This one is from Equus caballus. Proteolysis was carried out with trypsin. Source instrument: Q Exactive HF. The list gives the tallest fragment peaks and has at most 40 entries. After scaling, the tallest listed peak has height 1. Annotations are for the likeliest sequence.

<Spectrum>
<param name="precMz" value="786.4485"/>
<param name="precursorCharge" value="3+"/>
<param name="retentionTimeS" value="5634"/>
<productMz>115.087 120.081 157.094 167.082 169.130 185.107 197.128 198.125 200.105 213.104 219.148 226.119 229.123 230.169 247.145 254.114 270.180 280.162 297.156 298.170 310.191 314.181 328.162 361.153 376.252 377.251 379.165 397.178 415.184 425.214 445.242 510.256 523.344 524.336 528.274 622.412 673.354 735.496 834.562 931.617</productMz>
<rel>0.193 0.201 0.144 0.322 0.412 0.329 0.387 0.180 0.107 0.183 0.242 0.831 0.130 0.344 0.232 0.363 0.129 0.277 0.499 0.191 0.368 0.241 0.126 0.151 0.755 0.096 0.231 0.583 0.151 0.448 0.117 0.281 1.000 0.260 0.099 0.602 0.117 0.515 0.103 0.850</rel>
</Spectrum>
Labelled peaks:
120.081: imm(F)
230.169: whole tag
297.156: internal PQA
328.162: internal QAQ
415.184: b4
425.214: internal PQAQ
445.242: internal PSIF
510.256: b5-H2O
523.344: y2
622.412: y3
673.354: internal PSIFVE
735.496: y4
834.562: y5
931.617: y6
Interpretation: (ac)-TSPSIFVEVPQAQPVLVFK(tmt)
Reliability: strong
Elemental formula: C109[13C]4H178N23[15N]O30
Monoisotopic mass: 2356.3245 Da
Intensity explained: 42%
Backbone bonds with an ion: 6 of 18
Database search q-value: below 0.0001
Source protein: Aspartate aminotransferase, cytoplasmic (GOT1, P08906)
Residues: 2-20
Order not shown by the fragments: T1-S4, I5-Q13, F18-K19